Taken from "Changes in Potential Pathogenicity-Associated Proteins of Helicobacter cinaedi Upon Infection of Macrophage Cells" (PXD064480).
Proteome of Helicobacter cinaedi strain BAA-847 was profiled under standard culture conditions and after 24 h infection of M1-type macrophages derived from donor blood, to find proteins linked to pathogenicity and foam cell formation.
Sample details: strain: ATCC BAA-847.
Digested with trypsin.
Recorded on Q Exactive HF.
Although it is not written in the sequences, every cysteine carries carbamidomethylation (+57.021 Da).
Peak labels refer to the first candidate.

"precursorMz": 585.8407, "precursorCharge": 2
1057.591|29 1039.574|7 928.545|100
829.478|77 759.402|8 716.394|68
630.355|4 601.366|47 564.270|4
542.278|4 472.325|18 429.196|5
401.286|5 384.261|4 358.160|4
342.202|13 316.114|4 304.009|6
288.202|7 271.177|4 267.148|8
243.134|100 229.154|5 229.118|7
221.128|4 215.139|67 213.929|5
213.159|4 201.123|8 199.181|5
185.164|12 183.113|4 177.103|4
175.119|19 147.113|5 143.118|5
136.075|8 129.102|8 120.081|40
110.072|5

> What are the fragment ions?
175.119 [y1+]; 185.164 [int(VL-CO)]; 201.123 [int(EV-CO)]; 213.159 [int(VL)]; 215.139 [a2+]; 229.118 [int(EV)]; 243.134 [b2+]; 271.177 [y2-NH3+]; 288.202 [y2+]; 316.114 [int(DEA)]; 342.202 [b3+]; 358.160 [int(LDE)]; 384.261 [y3-NH3+]; 401.286 [y3+]; 429.196 [int(LDEA)]; 472.325 [y4+]; 601.366 [y5+]; 716.394 [y6+]; 829.478 [y7+]; 928.545 [y8+]; 1039.574 [y9-H2O+]; 1057.591 [y9+]

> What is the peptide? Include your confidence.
{"IEVLDEALLR": 0.99}

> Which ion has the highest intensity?
m/z 928.545 represents y8+, namely the last 8 residues (VLDEALLR), charge 1+.